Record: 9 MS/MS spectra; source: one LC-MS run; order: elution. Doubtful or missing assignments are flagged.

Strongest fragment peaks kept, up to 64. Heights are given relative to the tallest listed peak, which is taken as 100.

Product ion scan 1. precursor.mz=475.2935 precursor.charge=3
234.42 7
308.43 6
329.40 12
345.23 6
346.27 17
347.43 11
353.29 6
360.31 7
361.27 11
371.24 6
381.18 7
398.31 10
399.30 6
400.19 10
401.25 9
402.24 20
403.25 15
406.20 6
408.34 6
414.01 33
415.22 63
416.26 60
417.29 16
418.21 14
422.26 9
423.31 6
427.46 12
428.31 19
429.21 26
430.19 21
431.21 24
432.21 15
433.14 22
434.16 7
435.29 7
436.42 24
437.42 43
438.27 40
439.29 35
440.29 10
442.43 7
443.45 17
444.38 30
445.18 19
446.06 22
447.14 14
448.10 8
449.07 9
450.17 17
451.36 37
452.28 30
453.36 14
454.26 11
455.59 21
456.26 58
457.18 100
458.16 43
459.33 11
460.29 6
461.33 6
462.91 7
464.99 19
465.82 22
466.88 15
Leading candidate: none found

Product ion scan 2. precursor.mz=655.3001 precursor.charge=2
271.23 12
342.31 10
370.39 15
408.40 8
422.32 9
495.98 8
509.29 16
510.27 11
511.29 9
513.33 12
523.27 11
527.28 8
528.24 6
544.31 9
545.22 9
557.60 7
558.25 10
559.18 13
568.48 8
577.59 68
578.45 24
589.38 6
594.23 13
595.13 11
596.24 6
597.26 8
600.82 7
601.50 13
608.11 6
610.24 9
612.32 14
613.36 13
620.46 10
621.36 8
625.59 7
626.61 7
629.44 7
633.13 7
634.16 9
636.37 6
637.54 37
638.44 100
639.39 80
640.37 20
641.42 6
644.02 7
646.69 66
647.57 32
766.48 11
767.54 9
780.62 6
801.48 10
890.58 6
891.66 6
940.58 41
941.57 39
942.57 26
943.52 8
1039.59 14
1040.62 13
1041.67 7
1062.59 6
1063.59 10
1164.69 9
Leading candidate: GVNVC(pam)QETC(cam)TK
Match confidence: probable, 90%
Lower-ranked matches: n/a
Chemical formula: C51H88N16O20S2 | Organism: Homo sapiens | Order not shown by the fragments: G1-V2, T10-K11
Peak assignments: 638.44: y5+; 577.59: y9++; 646.69: parent-H2O++; 940.58: y7+; 509.29: y4+; 370.39: b4+; 1039.59: y8+; 271.23: b3+; 766.48: y6+; 342.31: a4+; 801.48: b7+; 544.31: b5+; 408.40: y3+; 527.28: b5-NH3+; 1062.59: b9+

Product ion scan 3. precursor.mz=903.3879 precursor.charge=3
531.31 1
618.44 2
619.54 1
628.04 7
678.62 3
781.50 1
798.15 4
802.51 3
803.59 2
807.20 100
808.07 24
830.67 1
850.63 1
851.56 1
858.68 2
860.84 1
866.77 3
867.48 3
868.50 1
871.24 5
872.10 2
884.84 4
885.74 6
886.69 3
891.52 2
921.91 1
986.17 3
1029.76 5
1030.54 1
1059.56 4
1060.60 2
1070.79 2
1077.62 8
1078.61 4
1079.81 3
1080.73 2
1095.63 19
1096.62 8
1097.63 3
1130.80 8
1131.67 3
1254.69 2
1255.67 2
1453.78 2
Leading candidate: SSSSVTTSETQPC(cam)TPSSSDYSDLQ(deam)R
Match confidence: unlikely, 25%
Lower-ranked matches: SSSSVTTSETQ(deam)PC(cam)TPSSSDYSDLQR (unlikely, 15%)
Too few site-determining ions to place the modification firmly.
Peak assignments (top candidate): 807.20: y14++; 1095.63: b11+; 1096.62: b11+ iso1; 871.24: y15++

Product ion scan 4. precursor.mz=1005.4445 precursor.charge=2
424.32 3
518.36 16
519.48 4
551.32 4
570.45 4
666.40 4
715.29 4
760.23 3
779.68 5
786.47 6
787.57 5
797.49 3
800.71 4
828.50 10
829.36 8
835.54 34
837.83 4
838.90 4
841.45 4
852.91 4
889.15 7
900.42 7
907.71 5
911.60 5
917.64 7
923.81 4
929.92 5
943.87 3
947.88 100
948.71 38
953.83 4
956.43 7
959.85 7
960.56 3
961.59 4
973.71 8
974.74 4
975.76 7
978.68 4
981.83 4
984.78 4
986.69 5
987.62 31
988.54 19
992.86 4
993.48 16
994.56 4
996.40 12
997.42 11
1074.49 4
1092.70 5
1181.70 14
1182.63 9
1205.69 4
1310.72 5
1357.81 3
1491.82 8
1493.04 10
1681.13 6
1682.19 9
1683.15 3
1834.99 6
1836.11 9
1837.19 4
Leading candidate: DGRPLC(cam)EPC(cam)YQDTLER picked at isotope +1
Match confidence: unlikely, 30%
Lower-ranked matches: n/a
Peak assignments: 947.88: y15++; 518.36: y4+; 1181.70: y9+; 996.40: parent-H2O++; 828.50: b7+; 1182.63: y9+ iso1; 1491.82: b12+; 1834.99: b15+; 1310.72: y10+; 519.48: y4+ iso1

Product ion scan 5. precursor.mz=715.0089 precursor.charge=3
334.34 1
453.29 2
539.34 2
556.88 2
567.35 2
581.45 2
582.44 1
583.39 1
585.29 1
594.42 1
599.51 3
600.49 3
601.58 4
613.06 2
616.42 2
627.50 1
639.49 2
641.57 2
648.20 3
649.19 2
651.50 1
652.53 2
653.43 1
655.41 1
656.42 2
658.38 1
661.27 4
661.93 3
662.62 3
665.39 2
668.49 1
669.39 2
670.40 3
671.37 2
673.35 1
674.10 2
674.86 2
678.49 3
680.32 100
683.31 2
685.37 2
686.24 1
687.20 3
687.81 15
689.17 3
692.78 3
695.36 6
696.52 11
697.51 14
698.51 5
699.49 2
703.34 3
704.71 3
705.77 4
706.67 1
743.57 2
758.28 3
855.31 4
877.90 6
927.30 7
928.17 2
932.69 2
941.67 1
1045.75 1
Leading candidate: ARGVGKDLTGTC(cam)ETEAYWK picked at isotope +1
Match confidence: possible, 45%
Lower-ranked matches: YDFIEIRDGDSESADLLGK (unlikely, 20%)
The evidence is split between these peptides.
Peak assignments (top candidate): 696.52: y5+

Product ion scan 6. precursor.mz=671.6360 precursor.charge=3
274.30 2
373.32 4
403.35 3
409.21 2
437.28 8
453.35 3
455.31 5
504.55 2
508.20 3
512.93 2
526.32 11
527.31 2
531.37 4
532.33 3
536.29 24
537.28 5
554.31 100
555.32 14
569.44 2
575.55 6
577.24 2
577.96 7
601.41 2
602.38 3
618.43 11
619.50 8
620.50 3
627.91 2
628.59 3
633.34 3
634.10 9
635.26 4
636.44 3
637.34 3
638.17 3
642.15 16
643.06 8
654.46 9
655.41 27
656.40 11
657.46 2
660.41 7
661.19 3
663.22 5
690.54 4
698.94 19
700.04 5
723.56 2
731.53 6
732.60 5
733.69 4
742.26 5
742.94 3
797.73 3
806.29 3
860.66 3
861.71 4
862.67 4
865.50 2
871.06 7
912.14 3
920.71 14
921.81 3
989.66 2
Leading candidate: NPC(pam)HNGGLC(cam)EEISQEVR
Match confidence: likely, 65%
Lower-ranked matches: n/a
Peak assignments: 642.15: b11++; 618.43: y5+; 660.41: y11++; 731.53: y6+; 531.37: y4+; 637.34: b5+; 403.35: y3+; 274.30: y2+

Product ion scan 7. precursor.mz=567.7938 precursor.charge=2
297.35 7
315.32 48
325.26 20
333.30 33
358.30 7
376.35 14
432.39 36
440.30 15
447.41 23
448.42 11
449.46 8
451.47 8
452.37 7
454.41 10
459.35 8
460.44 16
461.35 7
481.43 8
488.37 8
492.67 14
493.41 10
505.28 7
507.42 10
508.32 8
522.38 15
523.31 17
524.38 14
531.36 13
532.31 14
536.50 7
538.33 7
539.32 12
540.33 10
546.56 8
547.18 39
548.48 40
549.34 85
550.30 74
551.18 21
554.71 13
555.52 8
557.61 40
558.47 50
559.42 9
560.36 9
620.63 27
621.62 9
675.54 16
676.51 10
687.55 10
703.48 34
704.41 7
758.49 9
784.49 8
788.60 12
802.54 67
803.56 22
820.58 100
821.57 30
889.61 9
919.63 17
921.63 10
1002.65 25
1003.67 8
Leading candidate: no peptide assigned

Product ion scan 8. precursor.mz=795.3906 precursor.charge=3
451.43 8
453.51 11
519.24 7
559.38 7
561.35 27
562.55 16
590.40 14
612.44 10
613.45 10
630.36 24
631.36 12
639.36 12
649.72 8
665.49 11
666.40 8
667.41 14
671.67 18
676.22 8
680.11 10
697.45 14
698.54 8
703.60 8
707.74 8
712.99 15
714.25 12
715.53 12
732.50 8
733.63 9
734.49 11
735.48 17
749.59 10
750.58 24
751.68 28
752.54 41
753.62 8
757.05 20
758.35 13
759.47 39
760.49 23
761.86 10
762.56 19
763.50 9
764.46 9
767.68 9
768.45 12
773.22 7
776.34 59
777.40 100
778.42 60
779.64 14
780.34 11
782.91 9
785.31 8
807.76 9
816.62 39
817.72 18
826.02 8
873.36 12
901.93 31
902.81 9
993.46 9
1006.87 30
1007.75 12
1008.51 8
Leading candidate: unassigned

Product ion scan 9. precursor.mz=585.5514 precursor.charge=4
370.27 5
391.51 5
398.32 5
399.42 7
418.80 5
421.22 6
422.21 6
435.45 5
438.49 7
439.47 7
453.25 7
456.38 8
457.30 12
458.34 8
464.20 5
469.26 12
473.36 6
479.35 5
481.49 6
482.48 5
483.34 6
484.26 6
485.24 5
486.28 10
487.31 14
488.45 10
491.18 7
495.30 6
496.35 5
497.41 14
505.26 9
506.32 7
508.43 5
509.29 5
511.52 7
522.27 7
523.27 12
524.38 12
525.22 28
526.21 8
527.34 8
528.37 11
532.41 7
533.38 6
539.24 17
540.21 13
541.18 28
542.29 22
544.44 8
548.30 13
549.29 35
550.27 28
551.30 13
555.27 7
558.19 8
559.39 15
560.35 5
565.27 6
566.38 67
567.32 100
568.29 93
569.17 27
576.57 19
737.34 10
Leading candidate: unassigned

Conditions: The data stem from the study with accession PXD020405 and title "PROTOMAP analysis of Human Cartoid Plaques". Material from Homo sapiens was analysed. The sample: material: carotid atherosclerotic plaque tissue; clinical group: carotid atherosclerosis; method: SDS-PAGE in-gel tryptic digest, label-free LC-MS/MS; fraction: gel band 12. Protease for the digest: trypsin. The experiment used CID for fragmentation. Fragment tolerance: 0.5 m/z.